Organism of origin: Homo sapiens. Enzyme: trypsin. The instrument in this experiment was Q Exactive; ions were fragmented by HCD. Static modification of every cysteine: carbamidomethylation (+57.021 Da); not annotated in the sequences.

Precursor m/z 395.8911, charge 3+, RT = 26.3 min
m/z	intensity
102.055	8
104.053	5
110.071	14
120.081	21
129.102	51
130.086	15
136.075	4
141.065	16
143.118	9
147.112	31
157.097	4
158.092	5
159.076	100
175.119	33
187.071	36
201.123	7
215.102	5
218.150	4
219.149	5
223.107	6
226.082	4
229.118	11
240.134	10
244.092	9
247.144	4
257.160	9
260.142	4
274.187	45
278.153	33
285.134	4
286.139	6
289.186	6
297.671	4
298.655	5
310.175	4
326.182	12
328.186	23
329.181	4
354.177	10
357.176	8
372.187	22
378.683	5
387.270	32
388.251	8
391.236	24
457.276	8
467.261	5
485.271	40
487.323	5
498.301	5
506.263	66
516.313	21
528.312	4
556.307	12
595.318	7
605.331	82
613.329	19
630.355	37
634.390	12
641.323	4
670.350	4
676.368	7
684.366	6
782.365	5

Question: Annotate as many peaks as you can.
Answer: 175.119 -> y1 +R; 274.187 -> y2 +V; 387.270 -> y3 +L; 516.313 -> y4 +E; 630.355 -> y5 +N; 257.160 -> b3 +KAG; 372.187 -> b4 +D; 485.271 -> b5 +L; 556.307 -> b6 +A; 670.350 -> b7 +N; 158.092 -> y1-NH3; 498.301 -> y4-H2O; 613.329 -> y5-NH3; 684.366 -> y6-NH3; 240.134 -> b3-NH3; 120.081 -> b3-H2O^2+; 354.177 -> b4-H2O; 467.261 -> b5-H2O; 782.365 -> b8-NH3; 457.276 -> a5; 528.312 -> a6; 244.092 -> AGD internal; 286.139 -> GDL internal; 357.176 -> NEL internal; 102.055 -> Imm-E

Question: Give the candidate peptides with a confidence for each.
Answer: KAGDLANELVR
Assignment confidence: very strong

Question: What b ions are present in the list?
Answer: b3, b4, b5, b6 and b7.